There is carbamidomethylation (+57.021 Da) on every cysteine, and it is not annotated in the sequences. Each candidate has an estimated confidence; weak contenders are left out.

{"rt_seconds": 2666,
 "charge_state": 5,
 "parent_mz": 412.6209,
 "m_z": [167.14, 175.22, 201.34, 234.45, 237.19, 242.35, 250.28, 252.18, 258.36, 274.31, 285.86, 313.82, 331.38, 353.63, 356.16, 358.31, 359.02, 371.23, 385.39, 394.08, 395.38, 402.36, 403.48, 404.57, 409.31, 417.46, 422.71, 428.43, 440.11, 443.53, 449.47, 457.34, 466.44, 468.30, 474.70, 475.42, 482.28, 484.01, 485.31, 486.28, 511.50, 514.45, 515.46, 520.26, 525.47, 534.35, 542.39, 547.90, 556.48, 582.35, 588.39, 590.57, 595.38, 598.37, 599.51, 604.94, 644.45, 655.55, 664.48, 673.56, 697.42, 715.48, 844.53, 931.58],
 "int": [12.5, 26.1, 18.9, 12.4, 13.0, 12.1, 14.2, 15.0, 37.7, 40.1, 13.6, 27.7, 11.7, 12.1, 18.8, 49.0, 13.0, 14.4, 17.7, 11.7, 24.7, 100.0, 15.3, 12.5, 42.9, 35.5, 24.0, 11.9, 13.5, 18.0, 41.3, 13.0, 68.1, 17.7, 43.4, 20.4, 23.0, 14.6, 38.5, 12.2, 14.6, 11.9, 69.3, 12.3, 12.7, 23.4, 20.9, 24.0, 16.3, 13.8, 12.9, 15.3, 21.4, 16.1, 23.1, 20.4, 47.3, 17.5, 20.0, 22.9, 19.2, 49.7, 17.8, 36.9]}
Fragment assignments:
  175.22 y1 +R
  274.31 y2 +V
  402.36 y3 +K
  515.46 y4 +I
  258.36 y4^2
  644.45 y5 +E
  715.48 y6 +A
  844.53 y7 +E
  931.58 y8 +S
  466.44 y8^2
  547.90 y9^2 +Y
  604.94 y10^2 +N
  673.56 y11^2 +H
  449.47 y11^3
  485.31 b4-NH3
  598.37 b5-NH3
  599.51 b10-H2O^2
  697.42 b6-NH3 or y6-H2O
  409.31 p-H2O^5
  403.48 y3+i
  486.28 b4-NH3+i
Peptide candidates: {"QMKNIVHNYSEAEIKVR": "99%"}
Modified residues: none
Chemical formula: C89H147N27O27S
Monoisotopic mass: 2058.0680 Da
Precursor error: +0.0 ppm
Explained intensity: 50%
Cleavages seen: 11 of 16
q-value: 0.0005
Protein: Epsin-1 isoform X1 (EPN1, A0A6J0U5G0)
Species: Pogona vitticeps
Neutral mass: 2058.068 Da
Order not shown by the fragments: Q1-V6

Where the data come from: Species sampled: Pogona vitticeps. Protein digestion was performed with trypsin. Acquisition was done on Orbitrap Fusion Lumos. Fragments were measured at unit resolution, so match them within 0.5 m/z.